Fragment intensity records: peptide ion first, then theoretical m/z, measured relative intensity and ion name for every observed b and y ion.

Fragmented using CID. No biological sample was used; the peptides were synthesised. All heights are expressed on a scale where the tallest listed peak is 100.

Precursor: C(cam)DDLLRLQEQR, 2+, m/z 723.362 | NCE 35
mz: 276.06, rel_int: 4.55, annotation: b2
mz: 303.18, rel_int: 34.72, annotation: y2
mz: 337.19, rel_int: 0.45, annotation: y5^2
mz: 391.09, rel_int: 10.96, annotation: b3
mz: 415.24, rel_int: 2.66, annotation: y6^2
mz: 432.22, rel_int: 3.78, annotation: y3
mz: 471.78, rel_int: 1.71, annotation: y7^2
mz: 504.18, rel_int: 4.07, annotation: b4
mz: 528.32, rel_int: 77.78, annotation: y8^2
mz: 560.28, rel_int: 5.65, annotation: y4
mz: 572.28, rel_int: 4.19, annotation: b9^2
mz: 585.83, rel_int: 100.00, annotation: y9^2
mz: 617.26, rel_int: 1.81, annotation: b5
mz: 636.31, rel_int: 4.89, annotation: b10^2
mz: 643.35, rel_int: 5.33, annotation: y10^2
mz: 673.36, rel_int: 17.69, annotation: y5
mz: 773.36, rel_int: 6.19, annotation: b6
mz: 829.46, rel_int: 1.37, annotation: y6
mz: 886.45, rel_int: 4.46, annotation: b7
mz: 942.55, rel_int: 0.86, annotation: y7
mz: 1014.50, rel_int: 9.27, annotation: b8
mz: 1055.63, rel_int: 1.09, annotation: y8
mz: 1143.55, rel_int: 42.09, annotation: b9
mz: 1170.66, rel_int: 1.20, annotation: y9
mz: 1271.60, rel_int: 9.59, annotation: b10
mz: 1285.69, rel_int: 0.12, annotation: y10

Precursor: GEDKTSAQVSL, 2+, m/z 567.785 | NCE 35
mz: 187.07, rel_int: 8.60, annotation: b2
mz: 219.13, rel_int: 52.49, annotation: y2
mz: 266.12, rel_int: 0.80, annotation: b5^2
mz: 302.10, rel_int: 0.99, annotation: b3
mz: 318.20, rel_int: 17.74, annotation: y3
mz: 345.16, rel_int: 0.47, annotation: b7^2
mz: 409.19, rel_int: 3.60, annotation: b8^2
mz: 417.24, rel_int: 0.54, annotation: y8^2
mz: 430.19, rel_int: 11.88, annotation: b4
mz: 446.26, rel_int: 24.61, annotation: y4
mz: 458.72, rel_int: 32.10, annotation: b9^2
mz: 474.75, rel_int: 3.59, annotation: y9^2
mz: 502.24, rel_int: 94.92, annotation: b10^2
mz: 517.30, rel_int: 19.67, annotation: y5
mz: 531.24, rel_int: 10.06, annotation: b5
mz: 539.27, rel_int: 3.93, annotation: y10^2
mz: 604.33, rel_int: 5.93, annotation: y6
mz: 618.27, rel_int: 13.15, annotation: b6
mz: 689.31, rel_int: 27.25, annotation: b7
mz: 705.38, rel_int: 5.56, annotation: y7
mz: 817.37, rel_int: 46.09, annotation: b8
mz: 833.47, rel_int: 3.07, annotation: y8
mz: 916.44, rel_int: 100.00, annotation: b9
mz: 948.50, rel_int: 8.18, annotation: y9
mz: 1003.47, rel_int: 5.44, annotation: b10

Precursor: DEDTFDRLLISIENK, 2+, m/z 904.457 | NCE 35
mz: 261.16, rel_int: 4.97, annotation: y2
mz: 360.10, rel_int: 1.14, annotation: b3
mz: 390.20, rel_int: 6.04, annotation: y3
mz: 440.18, rel_int: 0.24, annotation: b7^2
mz: 461.15, rel_int: 2.97, annotation: b4
mz: 465.29, rel_int: 0.16, annotation: y8^2
mz: 496.72, rel_int: 1.59, annotation: b8^2
mz: 503.28, rel_int: 5.58, annotation: y4
mz: 543.34, rel_int: 5.89, annotation: y9^2
mz: 553.26, rel_int: 0.73, annotation: b9^2
mz: 590.31, rel_int: 45.97, annotation: y5
mz: 600.85, rel_int: 0.84, annotation: y10^2
mz: 608.22, rel_int: 1.16, annotation: b5
mz: 609.80, rel_int: 0.90, annotation: b10^2
mz: 653.32, rel_int: 0.74, annotation: b11^2
mz: 674.39, rel_int: 1.53, annotation: y11^2
mz: 703.40, rel_int: 18.73, annotation: y6
mz: 709.86, rel_int: 0.24, annotation: b12^2
mz: 723.25, rel_int: 4.51, annotation: b6
mz: 724.91, rel_int: 46.78, annotation: y12^2
mz: 774.38, rel_int: 1.73, annotation: b13^2
mz: 782.42, rel_int: 21.26, annotation: y13^2
mz: 816.48, rel_int: 6.80, annotation: y7
mz: 831.40, rel_int: 1.07, annotation: b14^2
mz: 846.94, rel_int: 38.04, annotation: y14^2
mz: 879.35, rel_int: 6.92, annotation: b7
mz: 929.57, rel_int: 3.75, annotation: y8
mz: 992.43, rel_int: 8.97, annotation: b8
mz: 1085.67, rel_int: 25.88, annotation: y9
mz: 1105.52, rel_int: 39.09, annotation: b9
mz: 1200.69, rel_int: 5.55, annotation: y10
mz: 1218.60, rel_int: 100.00, annotation: b10
mz: 1305.63, rel_int: 19.35, annotation: b11
mz: 1347.76, rel_int: 1.79, annotation: y11
mz: 1418.72, rel_int: 33.28, annotation: b12
mz: 1448.81, rel_int: 0.66, annotation: y12
mz: 1547.76, rel_int: 43.65, annotation: b13
mz: 1563.84, rel_int: 0.54, annotation: y13
mz: 1661.80, rel_int: 9.51, annotation: b14

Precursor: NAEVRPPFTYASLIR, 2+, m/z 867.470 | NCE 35
mz: 288.20, rel_int: 0.71, annotation: y2
mz: 315.13, rel_int: 4.22, annotation: b3
mz: 401.29, rel_int: 0.75, annotation: y3
mz: 412.24, rel_int: 0.07, annotation: y7^2
mz: 414.20, rel_int: 2.52, annotation: b4
mz: 456.24, rel_int: 0.39, annotation: b8^2
mz: 488.32, rel_int: 1.13, annotation: y4
mz: 506.76, rel_int: 1.14, annotation: b9^2
mz: 534.30, rel_int: 1.21, annotation: y9^2
mz: 559.36, rel_int: 2.43, annotation: y5
mz: 570.30, rel_int: 24.76, annotation: b5
mz: 582.82, rel_int: 13.13, annotation: y10^2
mz: 588.30, rel_int: 2.48, annotation: b10^2
mz: 623.81, rel_int: 4.36, annotation: b11^2
mz: 660.87, rel_int: 2.69, annotation: y11^2
mz: 667.33, rel_int: 3.96, annotation: b12^2
mz: 667.35, rel_int: 3.96, annotation: b6
mz: 710.41, rel_int: 100.00, annotation: y12^2
mz: 722.42, rel_int: 3.39, annotation: y6
mz: 723.87, rel_int: 2.14, annotation: b13^2
mz: 764.40, rel_int: 0.95, annotation: b7
mz: 774.93, rel_int: 1.34, annotation: y13^2
mz: 780.41, rel_int: 1.23, annotation: b14^2
mz: 810.45, rel_int: 4.68, annotation: y14^2
mz: 823.47, rel_int: 3.85, annotation: y7
mz: 911.47, rel_int: 2.55, annotation: b8
mz: 970.54, rel_int: 1.38, annotation: y8
mz: 1012.52, rel_int: 3.48, annotation: b9
mz: 1067.59, rel_int: 5.14, annotation: y9
mz: 1164.64, rel_int: 93.21, annotation: y10
mz: 1175.58, rel_int: 5.15, annotation: b10
mz: 1246.62, rel_int: 5.99, annotation: b11
mz: 1320.74, rel_int: 0.34, annotation: y11
mz: 1333.65, rel_int: 3.41, annotation: b12
mz: 1419.81, rel_int: 0.89, annotation: y12
mz: 1446.74, rel_int: 5.33, annotation: b13
mz: 1559.82, rel_int: 12.82, annotation: b14

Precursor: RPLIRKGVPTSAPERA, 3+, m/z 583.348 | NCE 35
mz: 184.13, rel_int: 0.05, annotation: b3^2
mz: 188.10, rel_int: 0.03, annotation: y3^2
mz: 236.63, rel_int: 0.40, annotation: y4^2
mz: 246.16, rel_int: 6.11, annotation: y2
mz: 254.16, rel_int: 0.48, annotation: b2
mz: 272.15, rel_int: 0.10, annotation: y5^2
mz: 315.66, rel_int: 0.34, annotation: y6^2
mz: 318.72, rel_int: 2.40, annotation: b5^2
mz: 366.19, rel_int: 4.66, annotation: y7^2
mz: 367.25, rel_int: 1.07, annotation: b3
mz: 375.20, rel_int: 0.37, annotation: y3
mz: 382.77, rel_int: 1.68, annotation: b6^2
mz: 411.28, rel_int: 2.12, annotation: b7^2
mz: 414.71, rel_int: 6.40, annotation: y8^2
mz: 460.81, rel_int: 4.26, annotation: b8^2
mz: 464.25, rel_int: 0.85, annotation: y9^2
mz: 472.25, rel_int: 5.78, annotation: y4
mz: 480.33, rel_int: 3.33, annotation: b4
mz: 509.34, rel_int: 1.24, annotation: b9^2
mz: 543.29, rel_int: 3.89, annotation: y5
mz: 556.81, rel_int: 4.25, annotation: y11^2
mz: 559.86, rel_int: 100.00, annotation: b10^2
mz: 603.38, rel_int: 1.98, annotation: b11^2
mz: 630.32, rel_int: 14.45, annotation: y6
mz: 634.86, rel_int: 0.49, annotation: y12^2
mz: 636.43, rel_int: 2.03, annotation: b5
mz: 638.90, rel_int: 11.85, annotation: b12^2
mz: 687.42, rel_int: 1.64, annotation: b13^2
mz: 691.40, rel_int: 3.00, annotation: y13^2
mz: 731.37, rel_int: 5.16, annotation: y7
mz: 747.94, rel_int: 4.06, annotation: y14^2
mz: 751.94, rel_int: 20.12, annotation: b14^2
mz: 764.53, rel_int: 2.22, annotation: b6
mz: 796.47, rel_int: 75.88, annotation: y15^2
mz: 821.55, rel_int: 1.58, annotation: b7
mz: 828.42, rel_int: 17.42, annotation: y8
mz: 920.62, rel_int: 0.32, annotation: b8
mz: 927.49, rel_int: 1.15, annotation: y9
mz: 984.51, rel_int: 2.29, annotation: y10
mz: 1017.67, rel_int: 0.02, annotation: b9
mz: 1112.61, rel_int: 2.46, annotation: y11
mz: 1118.72, rel_int: 0.01, annotation: b10
mz: 1205.75, rel_int: 0.02, annotation: b11
mz: 1276.78, rel_int: 0.01, annotation: b12
mz: 1502.88, rel_int: 0.03, annotation: b14

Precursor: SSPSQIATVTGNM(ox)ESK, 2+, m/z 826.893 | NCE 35
mz: 234.14, rel_int: 0.34, annotation: y2
mz: 272.12, rel_int: 0.18, annotation: b3
mz: 359.16, rel_int: 0.41, annotation: b4
mz: 363.19, rel_int: 1.02, annotation: y3
mz: 441.21, rel_int: 0.26, annotation: y8^2
mz: 487.21, rel_int: 2.02, annotation: b5
mz: 510.22, rel_int: 2.08, annotation: y4
mz: 527.25, rel_int: 0.03, annotation: y10^2
mz: 600.30, rel_int: 7.92, annotation: b6
mz: 624.27, rel_int: 5.62, annotation: y5
mz: 647.82, rel_int: 1.37, annotation: y12^2
mz: 671.34, rel_int: 5.96, annotation: b7
mz: 681.29, rel_int: 29.42, annotation: y6
mz: 691.34, rel_int: 0.51, annotation: y13^2
mz: 739.86, rel_int: 100.00, annotation: y14^2
mz: 772.38, rel_int: 4.39, annotation: b8
mz: 782.33, rel_int: 64.60, annotation: y7
mz: 783.38, rel_int: 12.83, annotation: y15^2
mz: 871.45, rel_int: 11.10, annotation: b9
mz: 881.40, rel_int: 16.76, annotation: y8
mz: 972.50, rel_int: 8.79, annotation: b10
mz: 982.45, rel_int: 32.01, annotation: y9
mz: 1029.52, rel_int: 1.77, annotation: b11
mz: 1053.49, rel_int: 46.00, annotation: y10
mz: 1143.56, rel_int: 1.23, annotation: b12
mz: 1166.57, rel_int: 15.32, annotation: y11
mz: 1290.60, rel_int: 1.95, annotation: b13
mz: 1294.63, rel_int: 1.84, annotation: y12
mz: 1381.66, rel_int: 0.96, annotation: y13
mz: 1419.64, rel_int: 2.68, annotation: b14
mz: 1478.72, rel_int: 0.65, annotation: y14
mz: 1506.67, rel_int: 2.11, annotation: b15

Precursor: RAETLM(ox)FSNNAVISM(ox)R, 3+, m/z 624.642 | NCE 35
mz: 179.10, rel_int: 0.08, annotation: b3^2
mz: 205.10, rel_int: 0.25, annotation: y3^2
mz: 228.15, rel_int: 1.02, annotation: b2
mz: 261.64, rel_int: 1.66, annotation: y4^2
mz: 286.16, rel_int: 1.28, annotation: b5^2
mz: 311.17, rel_int: 2.24, annotation: y5^2
mz: 322.15, rel_int: 4.36, annotation: y2
mz: 357.19, rel_int: 2.46, annotation: b3
mz: 359.68, rel_int: 5.70, annotation: b6^2
mz: 403.71, rel_int: 3.03, annotation: y7^2
mz: 409.19, rel_int: 39.16, annotation: y3
mz: 433.22, rel_int: 4.92, annotation: b7^2
mz: 458.24, rel_int: 3.95, annotation: b4
mz: 460.73, rel_int: 3.56, annotation: y8^2
mz: 476.73, rel_int: 10.47, annotation: b8^2
mz: 504.25, rel_int: 8.18, annotation: y9^2
mz: 522.27, rel_int: 86.57, annotation: y4
mz: 533.75, rel_int: 6.23, annotation: b9^2
mz: 571.32, rel_int: 15.54, annotation: b5
mz: 577.78, rel_int: 5.64, annotation: y10^2
mz: 590.77, rel_int: 34.62, annotation: b10^2
mz: 621.34, rel_int: 0.15, annotation: y5
mz: 651.30, rel_int: 4.33, annotation: y11^2
mz: 675.83, rel_int: 100.00, annotation: b12^2
mz: 692.38, rel_int: 16.33, annotation: y6
mz: 707.84, rel_int: 2.03, annotation: y12^2
mz: 718.36, rel_int: 21.63, annotation: b6
mz: 732.37, rel_int: 66.06, annotation: b13^2
mz: 758.37, rel_int: 3.85, annotation: y13^2
mz: 775.89, rel_int: 13.73, annotation: b14^2
mz: 806.42, rel_int: 10.05, annotation: y7
mz: 822.89, rel_int: 4.23, annotation: y14^2
mz: 849.40, rel_int: 6.52, annotation: b15^2
mz: 858.41, rel_int: 2.27, annotation: y15^2
mz: 865.42, rel_int: 8.98, annotation: b7
mz: 920.46, rel_int: 6.79, annotation: y8
mz: 952.46, rel_int: 5.37, annotation: b8
mz: 1007.49, rel_int: 1.60, annotation: y9
mz: 1066.50, rel_int: 3.00, annotation: b9
mz: 1154.56, rel_int: 1.94, annotation: y10
mz: 1180.54, rel_int: 1.46, annotation: b10
mz: 1251.58, rel_int: 1.21, annotation: b11
mz: 1301.60, rel_int: 0.09, annotation: y11
mz: 1350.65, rel_int: 0.54, annotation: b12